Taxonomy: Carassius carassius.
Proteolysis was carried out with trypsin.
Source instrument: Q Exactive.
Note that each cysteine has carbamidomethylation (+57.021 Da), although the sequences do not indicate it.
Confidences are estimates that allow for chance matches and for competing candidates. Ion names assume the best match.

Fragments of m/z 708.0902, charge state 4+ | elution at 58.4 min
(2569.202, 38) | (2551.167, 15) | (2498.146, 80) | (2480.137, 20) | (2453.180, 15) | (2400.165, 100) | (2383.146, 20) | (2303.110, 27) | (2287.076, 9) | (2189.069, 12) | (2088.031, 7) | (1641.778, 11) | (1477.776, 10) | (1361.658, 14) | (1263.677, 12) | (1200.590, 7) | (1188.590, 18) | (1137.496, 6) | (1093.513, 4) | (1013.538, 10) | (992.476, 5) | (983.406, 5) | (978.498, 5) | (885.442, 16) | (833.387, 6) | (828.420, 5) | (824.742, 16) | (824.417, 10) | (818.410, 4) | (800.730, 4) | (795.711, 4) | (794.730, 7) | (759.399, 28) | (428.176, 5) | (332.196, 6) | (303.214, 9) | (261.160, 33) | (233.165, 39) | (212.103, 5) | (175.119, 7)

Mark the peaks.
175.119	y1+
212.103	internal PN
233.165	a2+
261.160	b2+
303.214	y2+
332.196	b3+
428.176	internal PNTD
759.399	y6+
828.420	y7-H3PO4+
833.387	y21+++
885.442	y8-H3PO4+
1013.538	y9-H3PO4+
1093.513	y18++
1200.590	y21-H3PO4++
1263.677	y11-H3PO4+
1361.658	y11+
1477.776	y13-H3PO4+
2088.031	y18-H3PO4+
2189.069	y19-H3PO4+
2303.110	y20-H3PO4+
2400.165	y21-H3PO4+
2480.137	y21-H2O+
2498.146	y21+
2551.167	y22-H2O+
2569.202	y22+

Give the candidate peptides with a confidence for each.
IFAPNTDQMHVVDHLKGS[Phospho]PTEEKR [near certain]

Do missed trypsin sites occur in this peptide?
Missed cleavage count: 2; located after K16 and K23.

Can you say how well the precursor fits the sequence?
We calculate m/z 708.0902, so the error is 0.0 ppm.